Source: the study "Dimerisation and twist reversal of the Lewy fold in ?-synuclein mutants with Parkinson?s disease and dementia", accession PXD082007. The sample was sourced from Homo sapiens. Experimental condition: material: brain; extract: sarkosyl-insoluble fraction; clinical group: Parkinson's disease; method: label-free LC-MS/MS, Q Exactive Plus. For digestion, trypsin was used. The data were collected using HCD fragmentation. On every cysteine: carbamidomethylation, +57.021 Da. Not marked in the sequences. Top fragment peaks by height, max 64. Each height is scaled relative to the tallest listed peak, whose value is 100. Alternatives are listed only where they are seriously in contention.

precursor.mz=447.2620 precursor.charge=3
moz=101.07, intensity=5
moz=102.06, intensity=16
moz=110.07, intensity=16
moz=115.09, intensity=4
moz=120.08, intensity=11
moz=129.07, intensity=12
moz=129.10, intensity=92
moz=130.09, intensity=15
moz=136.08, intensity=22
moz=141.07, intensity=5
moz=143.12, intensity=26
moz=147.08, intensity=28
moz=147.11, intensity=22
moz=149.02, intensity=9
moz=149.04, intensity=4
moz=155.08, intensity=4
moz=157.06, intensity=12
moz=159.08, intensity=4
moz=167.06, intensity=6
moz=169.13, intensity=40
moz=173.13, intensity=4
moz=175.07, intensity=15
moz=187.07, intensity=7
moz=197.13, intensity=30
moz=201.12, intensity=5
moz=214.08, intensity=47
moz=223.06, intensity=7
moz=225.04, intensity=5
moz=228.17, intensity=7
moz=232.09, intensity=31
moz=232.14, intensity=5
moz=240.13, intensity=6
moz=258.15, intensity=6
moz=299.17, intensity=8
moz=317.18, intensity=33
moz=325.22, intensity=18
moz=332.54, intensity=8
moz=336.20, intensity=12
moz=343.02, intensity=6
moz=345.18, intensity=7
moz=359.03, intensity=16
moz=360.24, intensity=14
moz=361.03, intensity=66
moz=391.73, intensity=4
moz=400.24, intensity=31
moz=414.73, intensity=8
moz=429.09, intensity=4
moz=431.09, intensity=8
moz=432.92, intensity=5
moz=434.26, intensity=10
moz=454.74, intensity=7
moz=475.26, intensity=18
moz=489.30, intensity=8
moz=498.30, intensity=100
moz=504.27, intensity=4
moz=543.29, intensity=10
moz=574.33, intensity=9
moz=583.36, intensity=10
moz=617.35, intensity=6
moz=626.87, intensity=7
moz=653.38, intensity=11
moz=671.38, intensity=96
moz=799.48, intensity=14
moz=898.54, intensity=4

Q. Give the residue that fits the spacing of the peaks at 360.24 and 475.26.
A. Spacing 115.02 -> asparagine (N) with deamidation, residue mass 115.03.

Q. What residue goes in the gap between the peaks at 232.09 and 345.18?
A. Between the peaks lies a gap of 113.09, matching leucine or isoleucine (L/I), for which the residue mass is 113.08.

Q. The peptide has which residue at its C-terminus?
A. Lysine (K)

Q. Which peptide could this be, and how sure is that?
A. SSGIPVKPVN(+0.98)GRK, probability 99%

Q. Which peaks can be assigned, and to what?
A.
  147.11 y1
  360.24 y3
  475.26 y4
  574.33 y5
  671.38 y6
  336.20 y6^2
  799.48 y7
  400.24 y7^2
  498.30 y9^2
  583.36 y11^2
  626.87 y12^2
  175.07 b2
  232.09 b3
  345.18 b4
  129.10 y1-18
  130.09 y1-17
  391.73 y7-17^2
  157.06 b2-18
  214.08 b3-18
  147.08 a2
  317.18 a4
  169.13 int(PV-28)
  197.13 int(PV)
  228.17 int(VK)
  240.13 int(SGI-18)
  258.15 int(SGI)
  325.22 int(PVK)